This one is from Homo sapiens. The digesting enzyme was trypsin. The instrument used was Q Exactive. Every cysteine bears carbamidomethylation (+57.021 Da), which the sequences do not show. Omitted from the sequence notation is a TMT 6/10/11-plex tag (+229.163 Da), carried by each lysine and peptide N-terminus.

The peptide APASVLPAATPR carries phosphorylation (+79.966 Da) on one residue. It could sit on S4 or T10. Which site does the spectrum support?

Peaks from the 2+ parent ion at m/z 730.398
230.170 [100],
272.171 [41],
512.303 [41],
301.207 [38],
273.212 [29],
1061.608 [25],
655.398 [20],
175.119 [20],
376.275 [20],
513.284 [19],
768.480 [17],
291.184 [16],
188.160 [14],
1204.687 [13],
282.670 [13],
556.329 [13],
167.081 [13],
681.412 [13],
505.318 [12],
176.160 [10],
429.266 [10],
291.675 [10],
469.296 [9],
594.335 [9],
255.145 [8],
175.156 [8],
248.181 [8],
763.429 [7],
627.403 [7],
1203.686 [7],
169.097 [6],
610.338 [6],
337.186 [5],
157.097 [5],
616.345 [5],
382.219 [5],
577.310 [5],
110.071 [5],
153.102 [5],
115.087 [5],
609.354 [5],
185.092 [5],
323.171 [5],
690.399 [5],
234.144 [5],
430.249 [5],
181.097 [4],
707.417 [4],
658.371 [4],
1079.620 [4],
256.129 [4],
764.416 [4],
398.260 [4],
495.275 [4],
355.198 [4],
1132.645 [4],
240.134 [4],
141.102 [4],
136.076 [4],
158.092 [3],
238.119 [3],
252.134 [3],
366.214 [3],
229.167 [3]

The residue carrying it is T10: APASVLPAAT[Phospho]PR. Supporting ion data: b(4)+ at 556.329, b(5)+ at 655.398 and b(6)+ at 768.480. Fit: T10, not S4.

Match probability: 99%
Ions assigned: 230.170 whole tag | 272.171 y(2)+ | 301.207 b(1)+ | 273.212 a(1)+ | 1061.608 y(11)-H3PO4+ | 655.398 b(5)+ | 175.119 y(1)+ | 768.480 b(6)+ | 556.329 b(4)+ | 681.412 precursor-H3PO4++ | 469.296 b(3)+ | 594.335 y(6)-H3PO4+ | 255.145 y(2)-NH3+ | 627.403 a(5)+ | 707.417 y(7)-H3PO4+ | 256.129 int. PAS | 398.260 b(2)+ | 355.198 int. PASV | 240.134 int. PAA | 158.092 y(1)-NH3+ | 238.119 int. PAS-H2O